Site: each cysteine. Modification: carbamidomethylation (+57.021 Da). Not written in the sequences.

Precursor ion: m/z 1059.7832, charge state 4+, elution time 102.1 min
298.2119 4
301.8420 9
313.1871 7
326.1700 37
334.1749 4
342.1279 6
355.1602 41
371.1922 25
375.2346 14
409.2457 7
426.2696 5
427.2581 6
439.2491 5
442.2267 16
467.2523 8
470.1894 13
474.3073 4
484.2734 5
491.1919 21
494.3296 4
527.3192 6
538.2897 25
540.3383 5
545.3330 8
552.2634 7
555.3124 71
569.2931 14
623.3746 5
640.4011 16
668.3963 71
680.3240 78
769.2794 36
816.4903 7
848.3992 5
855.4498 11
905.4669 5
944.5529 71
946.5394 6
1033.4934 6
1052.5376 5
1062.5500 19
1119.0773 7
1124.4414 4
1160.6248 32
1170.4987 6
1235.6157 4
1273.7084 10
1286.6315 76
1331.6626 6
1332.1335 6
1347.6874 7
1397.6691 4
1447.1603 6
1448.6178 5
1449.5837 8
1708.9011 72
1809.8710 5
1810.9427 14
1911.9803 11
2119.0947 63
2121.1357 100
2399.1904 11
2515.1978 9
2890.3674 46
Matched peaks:
| m/z | ion |
|---|---|
| 298.2119 | b3 |
| 313.1871 | int. ALQ |
| 326.1700 | int. PID |
| 342.1279 | int. DPE |
| 355.1602 | int. PEQ |
| 371.1922 | int. LQE |
| 375.2346 | y3 |
| 409.2457 | b4-NH3 |
| 426.2696 | b4 |
| 442.2267 | int. ALQE |
| 470.1894 | int. DPEQ |
| 474.3073 | y4 |
| 484.2734 | int. LQEI |
| 491.1919 | int. PMFD |
| 527.3192 | a5 |
| 538.2897 | b5-NH3 |
| 545.3330 | y5 |
| 552.2634 | int. PIDPE |
| 555.3124 | b5 |
| 640.4011 | a6 |
| 668.3963 | b6 |
| 680.3240 | int. PIDPEQ |
| 769.2794 | int. PMFDYD |
| 816.4903 | y8 |
| 905.4669 | y18^2 |
| 944.5529 | y9 |
| 1160.6248 | y11 |
| 1273.7084 | y12 |
| 1708.9011 | y17 |
| 2121.1357 | y21 |
| 2399.1904 | y23 |
Call: LALQEIPIDPEQPMFDYDPLTTPGGSHITN(deam)QSIAAVSLR, 90%
Mods: deamidation on N30
Calculated monoisotopic mass: 4235.1096 Da
Error: -1.4 ppm
Explained intensity: 67%
Bonds covered: 15 of 38
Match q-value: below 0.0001
From protein: Fucose-specific lectin (SMACR_08704, A0A8S8ZP26)
Organism: Sordaria macrospora
Measured neutral mass: 4235.104 Da
Order not fixed by the main ion series: L1-L3, P7-D16, Y17-D18, P19-T21, P23-H27, T29-N30, S32-A34, S37-R39

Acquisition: The sample originates from Sordaria macrospora. Sample details: strain: R19027 (wild type); genotype: wild type; genome: PRJNA391581; material: mycelium; time: 7 days; medium: BMM liquid medium; method: trypsin digestion, pH 8. Proteins were cut into peptides with trypsin.